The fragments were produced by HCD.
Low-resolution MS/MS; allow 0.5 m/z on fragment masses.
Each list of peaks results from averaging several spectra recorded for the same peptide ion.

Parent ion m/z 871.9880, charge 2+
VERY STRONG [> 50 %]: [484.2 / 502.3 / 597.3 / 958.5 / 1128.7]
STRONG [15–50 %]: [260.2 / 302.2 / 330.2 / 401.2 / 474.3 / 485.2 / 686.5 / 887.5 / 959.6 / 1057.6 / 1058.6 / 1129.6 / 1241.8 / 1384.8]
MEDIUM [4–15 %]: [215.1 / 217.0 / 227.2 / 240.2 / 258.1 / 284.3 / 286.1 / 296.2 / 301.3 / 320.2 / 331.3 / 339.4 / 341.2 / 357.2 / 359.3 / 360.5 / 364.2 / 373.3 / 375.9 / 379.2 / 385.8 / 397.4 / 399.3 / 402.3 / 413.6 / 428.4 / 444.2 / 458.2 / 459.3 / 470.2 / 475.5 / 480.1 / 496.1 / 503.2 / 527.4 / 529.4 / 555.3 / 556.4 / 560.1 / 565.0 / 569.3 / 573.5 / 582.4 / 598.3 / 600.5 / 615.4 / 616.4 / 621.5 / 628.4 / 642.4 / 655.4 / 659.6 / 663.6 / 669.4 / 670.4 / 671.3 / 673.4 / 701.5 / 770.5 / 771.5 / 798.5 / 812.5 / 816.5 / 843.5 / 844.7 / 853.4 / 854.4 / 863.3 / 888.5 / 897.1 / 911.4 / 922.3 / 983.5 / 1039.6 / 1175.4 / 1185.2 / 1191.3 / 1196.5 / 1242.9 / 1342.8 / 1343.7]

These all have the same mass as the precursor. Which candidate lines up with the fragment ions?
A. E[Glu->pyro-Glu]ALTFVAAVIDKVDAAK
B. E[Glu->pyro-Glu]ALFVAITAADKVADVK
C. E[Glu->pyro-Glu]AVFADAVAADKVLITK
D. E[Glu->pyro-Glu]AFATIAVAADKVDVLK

The answer is D.

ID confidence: 0.99
Fragment ions: 260.2 -> y2 | 302.2 -> a3 | 330.2 -> b3 | 359.3 -> y3 | 401.2 -> b4 | 402.3 -> b4 iso1 | 474.3 -> y4 | 484.2 -> b5-H2O | 485.2 -> b5-H2O iso1 | 502.3 -> b5 | 503.2 -> b5 iso1 | 529.4 -> y10++ | 555.3 -> y5-H2O | 556.4 -> y5-NH3 | 565.0 -> y11++ | 573.5 -> y5 | 597.3 -> b6-H2O | 598.3 -> b6-H2O iso1 | 615.4 -> b6 | 616.4 -> b6 iso1 | 621.5 -> y12++ | 669.4 -> b7-NH3 | 686.5 -> b7 | 701.5 -> y6 | 798.5 -> y7-H2O | 816.5 -> y7 | 887.5 -> y8 | 888.5 -> y8 iso1 | 958.5 -> y9 | 959.6 -> y9 iso1 | 1039.6 -> y10-H2O | 1057.6 -> y10 | 1058.6 -> y10 iso1 | 1128.7 -> y11 | 1129.6 -> y11 iso1 | 1241.8 -> y12 | 1242.9 -> y12 iso1 | 1342.8 -> y13 | 1343.7 -> y13 iso1 | 1384.8 -> b14